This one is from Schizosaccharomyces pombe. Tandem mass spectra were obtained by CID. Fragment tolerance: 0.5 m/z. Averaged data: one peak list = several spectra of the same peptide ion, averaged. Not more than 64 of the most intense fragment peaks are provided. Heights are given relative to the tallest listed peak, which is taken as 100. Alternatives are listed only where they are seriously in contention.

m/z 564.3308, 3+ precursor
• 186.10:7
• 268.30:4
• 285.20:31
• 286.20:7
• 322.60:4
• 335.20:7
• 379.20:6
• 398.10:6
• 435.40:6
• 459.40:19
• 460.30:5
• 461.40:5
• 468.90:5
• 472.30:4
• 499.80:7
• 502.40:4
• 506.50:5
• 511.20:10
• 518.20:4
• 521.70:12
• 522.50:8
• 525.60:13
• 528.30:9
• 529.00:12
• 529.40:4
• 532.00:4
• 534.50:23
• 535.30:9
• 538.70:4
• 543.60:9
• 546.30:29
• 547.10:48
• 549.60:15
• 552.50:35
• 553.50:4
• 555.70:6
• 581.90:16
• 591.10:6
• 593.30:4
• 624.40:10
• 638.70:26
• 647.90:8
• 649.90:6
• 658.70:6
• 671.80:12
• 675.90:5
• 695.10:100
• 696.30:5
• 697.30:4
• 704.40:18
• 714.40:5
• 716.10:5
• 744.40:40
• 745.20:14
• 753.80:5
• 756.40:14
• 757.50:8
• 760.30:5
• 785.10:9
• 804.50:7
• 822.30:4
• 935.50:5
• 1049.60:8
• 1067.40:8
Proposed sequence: NAVLILPTLYAFIDK
Assignment confidence: 0.99
Modified residues: none; Calculated mass: 1689.9705 Da; Share of listed intensity explained: 45%; Bond coverage: 8 of 14; Protein match: Nucleoporin nup186 (nup186, P78847); Residues: 256-270; Taxon: Schizosaccharomyces pombe
Assigned peaks:
186.10,b2
285.20,b3
398.10,b4
435.40,y7(2+)
459.40,b9-18(2+)
511.20,b5
534.50,y9(2+)
581.90,y10-18(2+)
591.10,y10(2+)
593.30,y5
624.40,b6
695.10,y12-18(2+)
704.40,y12(2+) or b7-17
744.40,y13-18(2+)
756.40,y6
757.50,y6+i
804.50,b8-18
935.50,b9
1049.60,y9-18